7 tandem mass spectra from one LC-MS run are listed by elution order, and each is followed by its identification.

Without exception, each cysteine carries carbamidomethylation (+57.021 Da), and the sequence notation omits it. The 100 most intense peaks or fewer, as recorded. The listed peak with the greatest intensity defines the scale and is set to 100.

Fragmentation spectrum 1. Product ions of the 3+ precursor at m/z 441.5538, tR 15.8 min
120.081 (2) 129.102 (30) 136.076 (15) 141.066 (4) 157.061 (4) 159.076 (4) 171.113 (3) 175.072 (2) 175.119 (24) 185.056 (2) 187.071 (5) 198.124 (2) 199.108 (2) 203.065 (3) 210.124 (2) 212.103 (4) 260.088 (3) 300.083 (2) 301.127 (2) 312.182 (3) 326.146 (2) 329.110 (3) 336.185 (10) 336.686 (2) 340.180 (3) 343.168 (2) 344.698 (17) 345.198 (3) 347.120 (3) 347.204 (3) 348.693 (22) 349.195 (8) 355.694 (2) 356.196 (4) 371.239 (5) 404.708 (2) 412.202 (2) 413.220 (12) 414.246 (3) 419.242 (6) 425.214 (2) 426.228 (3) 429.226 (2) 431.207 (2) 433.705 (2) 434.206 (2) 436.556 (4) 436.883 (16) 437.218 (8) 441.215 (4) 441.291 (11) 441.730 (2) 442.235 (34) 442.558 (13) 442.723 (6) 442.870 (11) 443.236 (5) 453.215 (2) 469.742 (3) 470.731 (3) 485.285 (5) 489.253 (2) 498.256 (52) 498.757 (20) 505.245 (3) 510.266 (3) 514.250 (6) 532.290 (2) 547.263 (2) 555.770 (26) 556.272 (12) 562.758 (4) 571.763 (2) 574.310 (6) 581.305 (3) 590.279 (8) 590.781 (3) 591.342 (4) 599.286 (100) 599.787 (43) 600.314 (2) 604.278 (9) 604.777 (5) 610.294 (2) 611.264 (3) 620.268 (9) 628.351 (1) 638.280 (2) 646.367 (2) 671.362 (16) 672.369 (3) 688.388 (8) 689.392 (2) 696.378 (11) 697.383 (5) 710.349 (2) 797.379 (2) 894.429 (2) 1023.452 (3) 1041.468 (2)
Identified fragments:
mz,ion
175.12,y1+
347.20,y3+
510.27,y4+
581.31,y5+
710.35,y6+
797.38,y7+
894.43,y8+
429.23,b3+
412.20,b3-NH3+
136.08,imm Y
Proposed sequence: KYHPSEAYATR
Conf.: 90%

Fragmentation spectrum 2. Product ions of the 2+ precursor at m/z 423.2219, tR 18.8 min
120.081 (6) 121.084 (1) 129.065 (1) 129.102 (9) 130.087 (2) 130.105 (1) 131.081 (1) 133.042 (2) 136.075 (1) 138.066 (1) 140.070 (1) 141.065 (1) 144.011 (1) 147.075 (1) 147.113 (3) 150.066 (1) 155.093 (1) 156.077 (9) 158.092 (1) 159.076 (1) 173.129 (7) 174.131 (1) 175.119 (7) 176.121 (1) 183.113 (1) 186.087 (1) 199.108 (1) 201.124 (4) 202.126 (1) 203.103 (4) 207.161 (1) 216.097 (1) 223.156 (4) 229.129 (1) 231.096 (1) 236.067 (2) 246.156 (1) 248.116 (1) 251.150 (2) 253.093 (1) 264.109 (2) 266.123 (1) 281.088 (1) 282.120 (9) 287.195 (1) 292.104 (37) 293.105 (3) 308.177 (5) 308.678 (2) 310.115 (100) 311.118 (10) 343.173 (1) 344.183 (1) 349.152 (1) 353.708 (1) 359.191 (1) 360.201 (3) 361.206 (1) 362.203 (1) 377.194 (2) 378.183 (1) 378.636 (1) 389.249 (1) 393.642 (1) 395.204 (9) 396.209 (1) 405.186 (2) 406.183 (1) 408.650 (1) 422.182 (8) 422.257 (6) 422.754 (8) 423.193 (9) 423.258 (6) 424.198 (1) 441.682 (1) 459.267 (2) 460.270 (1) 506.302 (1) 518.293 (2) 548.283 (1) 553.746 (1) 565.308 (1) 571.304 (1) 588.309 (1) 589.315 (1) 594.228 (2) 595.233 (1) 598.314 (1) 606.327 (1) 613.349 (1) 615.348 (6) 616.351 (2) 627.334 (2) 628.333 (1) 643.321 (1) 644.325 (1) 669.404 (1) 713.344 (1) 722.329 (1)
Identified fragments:
mz,ion
175.12,y1+
389.25,y3+
518.29,y4+
615.35,y5+
308.18,y5++
231.10,b2+
158.09,y1-NH3+
598.31,y5-NH3+
203.10,a2+
176.12,y1+ 13C
308.68,y5++ 13C
616.35,y5+ 13C
Proposed sequence: TEPETIR
Conf.: 90%
Another precursor seems to contribute: KSQFGQEVNAR [z=3] - y2+ 246.16, y3+ 360.20, y4+ 459.27, b5+ 548.28, y5+ 588.31

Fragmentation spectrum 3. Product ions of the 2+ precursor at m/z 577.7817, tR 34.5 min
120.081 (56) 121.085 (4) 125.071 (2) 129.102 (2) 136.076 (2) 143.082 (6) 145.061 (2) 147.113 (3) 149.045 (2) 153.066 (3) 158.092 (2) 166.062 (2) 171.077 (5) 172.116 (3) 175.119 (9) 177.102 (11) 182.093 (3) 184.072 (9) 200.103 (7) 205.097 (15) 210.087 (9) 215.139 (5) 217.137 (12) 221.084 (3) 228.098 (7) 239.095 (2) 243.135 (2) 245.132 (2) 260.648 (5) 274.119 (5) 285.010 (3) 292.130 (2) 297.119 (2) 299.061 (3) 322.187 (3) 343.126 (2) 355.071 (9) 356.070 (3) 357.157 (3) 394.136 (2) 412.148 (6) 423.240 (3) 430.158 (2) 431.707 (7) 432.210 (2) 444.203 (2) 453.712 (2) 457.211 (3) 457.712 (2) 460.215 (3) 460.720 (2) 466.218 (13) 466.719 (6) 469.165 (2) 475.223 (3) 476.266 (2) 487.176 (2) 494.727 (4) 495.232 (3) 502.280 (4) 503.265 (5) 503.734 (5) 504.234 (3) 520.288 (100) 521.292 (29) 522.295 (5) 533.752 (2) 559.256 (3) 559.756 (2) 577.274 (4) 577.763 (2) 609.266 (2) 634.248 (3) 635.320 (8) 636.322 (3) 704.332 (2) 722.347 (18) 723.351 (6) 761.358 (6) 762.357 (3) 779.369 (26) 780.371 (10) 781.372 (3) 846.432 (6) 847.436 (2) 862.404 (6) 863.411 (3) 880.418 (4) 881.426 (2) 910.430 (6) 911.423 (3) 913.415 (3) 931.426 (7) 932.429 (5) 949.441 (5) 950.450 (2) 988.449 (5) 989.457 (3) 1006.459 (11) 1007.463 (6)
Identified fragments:
mz,ion
175.12,y1+
609.27,y5+
722.35,y6+
910.43,y8+
245.13,b2+
158.09,y1-NH3+
846.43,y8-CH4SO+
217.14,a2+
723.35,y6+ 13C
847.44,y8-CH4SO+ 13C
Proposed sequence: MISTLDAM(ox)TR
Conf.: 90%

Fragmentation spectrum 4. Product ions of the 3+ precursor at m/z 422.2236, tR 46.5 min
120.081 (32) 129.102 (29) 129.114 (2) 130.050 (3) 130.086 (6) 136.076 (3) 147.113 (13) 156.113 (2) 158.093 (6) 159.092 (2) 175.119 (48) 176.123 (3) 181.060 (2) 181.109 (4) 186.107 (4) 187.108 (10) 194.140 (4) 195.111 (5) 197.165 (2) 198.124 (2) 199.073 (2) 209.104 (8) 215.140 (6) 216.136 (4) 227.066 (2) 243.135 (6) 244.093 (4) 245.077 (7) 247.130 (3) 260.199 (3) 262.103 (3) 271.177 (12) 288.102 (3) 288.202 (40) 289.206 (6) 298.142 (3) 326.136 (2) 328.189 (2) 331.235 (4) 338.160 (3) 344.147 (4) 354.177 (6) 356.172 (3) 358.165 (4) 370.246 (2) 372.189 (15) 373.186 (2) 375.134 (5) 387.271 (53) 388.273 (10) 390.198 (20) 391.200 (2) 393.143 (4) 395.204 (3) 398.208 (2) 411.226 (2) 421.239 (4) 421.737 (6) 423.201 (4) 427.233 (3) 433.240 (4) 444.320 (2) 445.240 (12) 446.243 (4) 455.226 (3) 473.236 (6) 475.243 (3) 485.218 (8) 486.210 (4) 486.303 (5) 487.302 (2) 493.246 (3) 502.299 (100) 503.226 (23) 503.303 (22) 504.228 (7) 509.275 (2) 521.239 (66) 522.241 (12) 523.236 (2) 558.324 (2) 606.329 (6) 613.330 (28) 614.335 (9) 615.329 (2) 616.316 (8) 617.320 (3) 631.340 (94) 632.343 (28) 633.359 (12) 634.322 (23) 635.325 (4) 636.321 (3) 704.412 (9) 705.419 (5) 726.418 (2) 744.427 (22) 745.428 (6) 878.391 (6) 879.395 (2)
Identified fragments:
mz,ion
175.12,y1+
288.20,y2+
387.27,y3+
194.14,y3++
502.30,y4+
631.34,y5+
744.43,y6+
216.14,b2+
390.20,b4+
521.24,b5+
634.32,b6+
878.39,b8+
158.09,y1-NH3+
271.18,y2-NH3+
370.25,y3-NH3+
613.33,y5-H2O+
726.42,y6-H2O+
473.24,y8-NH3++
198.12,b2-H2O+
372.19,b4-H2O+
503.23,b5-H2O+
616.32,b6-H2O+
493.25,a5+
606.33,a6+
215.14,int LE-CO
227.07,int ED-H2O
243.14,int LE
244.09,int SSS-H2O
245.08,int ED
262.10,int SSS
326.14,int EDV-H2O
328.19,int DVL
344.15,int EDV
393.14,int SSSM
129.11,imm R
176.12,y1+ 13C
289.21,y2+ 13C
388.27,y3+ 13C
391.20,b4+ 13C
503.30,y4+ 13C
504.23,b5-H2O+ 13C
522.24,b5+ 13C
614.34,y5-H2O+ 13C
617.32,b6-H2O+ 13C
632.34,y5+ 13C
635.33,b6+ 13C
745.43,y6+ 13C
879.40,b8+ 13C
Proposed sequence: KSSSMLEDVLR
Conf.: 99%

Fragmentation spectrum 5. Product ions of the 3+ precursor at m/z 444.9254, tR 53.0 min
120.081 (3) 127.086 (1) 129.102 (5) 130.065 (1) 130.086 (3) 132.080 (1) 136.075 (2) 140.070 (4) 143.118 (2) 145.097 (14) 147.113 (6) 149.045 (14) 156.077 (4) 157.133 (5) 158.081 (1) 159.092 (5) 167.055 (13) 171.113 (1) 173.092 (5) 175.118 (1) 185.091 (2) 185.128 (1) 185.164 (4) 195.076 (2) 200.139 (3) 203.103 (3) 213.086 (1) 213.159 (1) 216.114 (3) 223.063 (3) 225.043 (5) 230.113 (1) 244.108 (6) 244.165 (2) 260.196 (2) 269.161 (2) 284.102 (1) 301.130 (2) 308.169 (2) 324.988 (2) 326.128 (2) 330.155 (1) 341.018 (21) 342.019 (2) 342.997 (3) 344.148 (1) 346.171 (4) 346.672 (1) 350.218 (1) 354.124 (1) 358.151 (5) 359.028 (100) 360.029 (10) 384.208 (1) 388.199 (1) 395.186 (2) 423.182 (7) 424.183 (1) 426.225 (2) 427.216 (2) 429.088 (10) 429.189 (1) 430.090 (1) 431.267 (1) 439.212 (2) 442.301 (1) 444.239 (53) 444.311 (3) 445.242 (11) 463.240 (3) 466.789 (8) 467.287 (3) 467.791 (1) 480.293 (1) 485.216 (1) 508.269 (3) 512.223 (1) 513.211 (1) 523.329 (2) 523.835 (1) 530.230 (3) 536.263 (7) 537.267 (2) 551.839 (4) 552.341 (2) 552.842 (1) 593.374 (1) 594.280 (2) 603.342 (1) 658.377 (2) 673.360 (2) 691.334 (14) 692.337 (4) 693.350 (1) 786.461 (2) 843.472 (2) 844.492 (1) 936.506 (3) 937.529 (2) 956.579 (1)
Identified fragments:
mz,ion
147.11,y1+
260.20,y2+
431.27,y7++
466.79,y8++
523.33,y9++
551.84,y10++
129.10,y1-H2O+
130.09,y1-NH3+
213.09,b2-H2O+
203.10,a2+
120.08,imm F
467.29,y8++ 13C
467.79,y8++ 13C2
523.84,y9++ 13C
552.34,y10++ 13C
552.84,y10++ 13C2
Proposed sequence: ETGLANRFALLK
Conf.: 90%

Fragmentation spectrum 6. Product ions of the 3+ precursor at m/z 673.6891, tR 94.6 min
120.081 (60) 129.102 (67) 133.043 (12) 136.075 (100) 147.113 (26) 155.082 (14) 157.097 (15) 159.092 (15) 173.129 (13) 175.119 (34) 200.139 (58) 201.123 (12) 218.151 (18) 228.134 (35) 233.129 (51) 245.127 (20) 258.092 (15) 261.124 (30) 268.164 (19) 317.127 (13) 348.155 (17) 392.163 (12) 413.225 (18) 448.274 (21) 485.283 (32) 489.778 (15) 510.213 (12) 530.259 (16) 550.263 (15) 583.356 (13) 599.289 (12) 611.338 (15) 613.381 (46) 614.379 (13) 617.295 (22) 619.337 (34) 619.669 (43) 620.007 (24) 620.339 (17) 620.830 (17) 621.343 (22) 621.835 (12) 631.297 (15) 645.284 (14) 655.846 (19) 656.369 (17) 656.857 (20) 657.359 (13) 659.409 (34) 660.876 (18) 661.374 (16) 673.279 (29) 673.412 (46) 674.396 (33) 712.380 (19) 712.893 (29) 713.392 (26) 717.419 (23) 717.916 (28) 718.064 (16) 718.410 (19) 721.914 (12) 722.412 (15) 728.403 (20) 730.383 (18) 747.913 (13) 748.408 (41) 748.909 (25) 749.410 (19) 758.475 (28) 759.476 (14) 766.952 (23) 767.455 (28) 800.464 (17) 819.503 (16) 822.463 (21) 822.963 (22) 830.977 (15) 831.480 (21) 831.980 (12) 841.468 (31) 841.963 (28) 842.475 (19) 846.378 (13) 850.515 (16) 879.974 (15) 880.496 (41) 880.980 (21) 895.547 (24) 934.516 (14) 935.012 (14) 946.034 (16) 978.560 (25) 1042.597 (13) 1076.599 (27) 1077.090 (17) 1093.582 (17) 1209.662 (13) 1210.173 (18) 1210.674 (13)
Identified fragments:
mz,ion
147.11,y1+
218.15,y2+
659.41,y6+
758.48,y7+
895.55,y8+
448.27,y8++
1042.60,y9+
721.91,y12++
879.97,y15++
619.34,y16+++
261.12,b2+
631.30,b10++
129.10,y1-H2O+
200.14,y2-H2O+
201.12,y2-NH3+
233.13,a2+
317.13,int CGV
120.08,imm F
133.04,imm C(cam)
136.08,imm Y
159.09,imm W
619.67,y16+++ 13C
620.01,y16+++ 13C2
620.34,y16+++ 13C3
722.41,y12++ 13C
759.48,y7+ 13C
Proposed sequence: YPCGVWTLFHVLTVQAK
Conf.: 99%

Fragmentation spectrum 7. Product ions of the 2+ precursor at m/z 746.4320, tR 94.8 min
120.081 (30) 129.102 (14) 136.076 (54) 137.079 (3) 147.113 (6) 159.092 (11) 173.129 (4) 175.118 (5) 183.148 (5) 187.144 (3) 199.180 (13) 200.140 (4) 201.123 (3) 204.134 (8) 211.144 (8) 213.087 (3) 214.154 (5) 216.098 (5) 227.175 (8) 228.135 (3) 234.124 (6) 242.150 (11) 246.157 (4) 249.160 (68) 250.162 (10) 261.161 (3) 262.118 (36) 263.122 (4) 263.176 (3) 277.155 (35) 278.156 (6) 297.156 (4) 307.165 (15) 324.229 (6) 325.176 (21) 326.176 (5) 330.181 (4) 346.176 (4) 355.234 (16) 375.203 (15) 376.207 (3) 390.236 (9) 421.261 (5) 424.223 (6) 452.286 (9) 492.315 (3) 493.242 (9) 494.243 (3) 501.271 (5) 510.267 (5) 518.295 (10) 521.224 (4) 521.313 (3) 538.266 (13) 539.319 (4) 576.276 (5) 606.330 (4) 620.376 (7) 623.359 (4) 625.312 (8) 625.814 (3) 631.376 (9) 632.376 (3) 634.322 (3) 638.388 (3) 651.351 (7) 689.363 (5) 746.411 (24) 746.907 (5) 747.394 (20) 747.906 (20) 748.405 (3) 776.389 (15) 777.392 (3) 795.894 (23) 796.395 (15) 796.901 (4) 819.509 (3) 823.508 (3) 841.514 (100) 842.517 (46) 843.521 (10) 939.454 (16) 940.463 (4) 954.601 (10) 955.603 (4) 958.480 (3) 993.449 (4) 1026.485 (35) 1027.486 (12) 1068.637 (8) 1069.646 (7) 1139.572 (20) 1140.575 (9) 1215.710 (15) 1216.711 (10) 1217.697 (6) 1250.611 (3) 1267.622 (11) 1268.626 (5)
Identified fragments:
mz,ion
147.11,y1+
204.13,y2+
390.24,y4+
518.30,y5+
631.38,y6+
841.51,y8+
421.26,y8++
954.60,y9+
1068.64,y10+
1215.71,y11+
277.16,b2+
424.22,b3+
538.27,b4+
651.35,b5+
129.10,y1-H2O+
501.27,y5-NH3+
823.51,y8-H2O+
634.32,b5-NH3+
249.16,a2+
623.36,a5+
183.15,int IP-CO
200.14,int NI-CO
211.14,int IP
214.15,int IQ-CO
216.10,int QS
228.14,int NI
234.12,int FN-CO
242.15,int IQ
261.16,int IF
262.12,int FN
324.23,int IPL
375.20,int IFN
452.29,int PLIQ
539.32,int PLIQS
638.39,int PLIQSV
120.08,imm F
136.08,imm Y
137.08,imm Y 13C
250.16,a2+ 13C
263.12,int FN 13C
278.16,b2+ 13C
376.21,int IFN 13C
632.38,y6+ 13C
842.52,y8+ 13C
843.52,y8+ 13C2
955.60,y9+ 13C
1069.65,y10+ 13C
1216.71,y11+ 13C
Proposed sequence: YIFNIPLIQSVGK
Conf.: 99%
Another precursor seems to contribute: ILQLSYSLNSEAR [z=2] - y1+ 175.12, b2+ 227.18, y2+ 246.16, b3+ 355.23, y5+ 576.28, y7+ 776.39, y8+ 939.45, y9+ 1026.49, y10+ 1139.57, y11+ 1267.62

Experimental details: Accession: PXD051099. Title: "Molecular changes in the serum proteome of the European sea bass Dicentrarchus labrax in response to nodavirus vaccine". This one is from Dicentrarchus labrax. The study characterises the serum proteome of European sea bass by shotgun proteomics and compares serum from fish vaccinated against red-spotted grouper nervous necrosis nodavirus (RGNNV) with serum from unvaccinated fish. Sample details: material: blood serum. Cleaved with trypsin. The instrument was Orbitrap Exploris 480.